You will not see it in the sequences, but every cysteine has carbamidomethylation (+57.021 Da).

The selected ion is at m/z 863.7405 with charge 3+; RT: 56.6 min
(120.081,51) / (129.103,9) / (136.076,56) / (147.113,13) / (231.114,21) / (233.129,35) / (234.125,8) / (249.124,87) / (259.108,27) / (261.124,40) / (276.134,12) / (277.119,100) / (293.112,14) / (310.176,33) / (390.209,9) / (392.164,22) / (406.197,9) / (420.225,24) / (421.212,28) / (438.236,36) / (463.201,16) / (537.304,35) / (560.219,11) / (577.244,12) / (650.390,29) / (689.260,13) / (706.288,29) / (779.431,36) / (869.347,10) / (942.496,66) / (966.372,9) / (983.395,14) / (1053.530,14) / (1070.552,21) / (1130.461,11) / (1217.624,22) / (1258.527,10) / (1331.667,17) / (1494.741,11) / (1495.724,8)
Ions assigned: [(147.11, "y1 +K"), (310.18, "y2 +Y"), (438.24, "y3 +Q"), (537.30, "y4 +V"), (650.39, "y5 +L"), (779.43, "y6 +E"), (942.50, "y7 +Y"), (1070.55, "y8 +Q"), (1217.62, "y9 +F"), (1331.67, "y10 +N"), (1494.74, "y11 +Y"), (277.12, "b2 +EF"), (129.10, "y1-H2O"), (420.23, "y3-H2O"), (421.21, "y3-NH3"), (1053.53, "y8-NH3"), (259.11, "b2-H2O"), (249.12, "a2"), (233.13, "PY-CO internal"), (261.12, "PY internal"), (276.13, "FQ internal"), (293.11, "EY internal"), (392.16, "PYM internal"), (406.20, "YEL internal"), (463.20, "PYMA internal"), (577.24, "PYMAN internal"), (706.29, "PYMANE internal"), (120.08, "F immonium"), (136.08, "Y immonium")]
Best hit: EFIPYMANEYNFQYELVQYK
Chance of being right: 0.99
Modified residues: none; Formula: C123H169N25O35S; Mass error: +2.4 ppm; Backbone bonds with an ion: 12 of 19; From protein: UDP-glucose:glycoprotein glucosyltransferase 1 (UGGT1, Q9NYU2); Protein's organism: Homo sapiens; Observed mass: 2588.200 Da; Order not fixed by the main ion series: E1-F2, I3-E9

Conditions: organism=Homo sapiens. Enzyme used for proteolysis: trypsin. Fragmentation by HCD.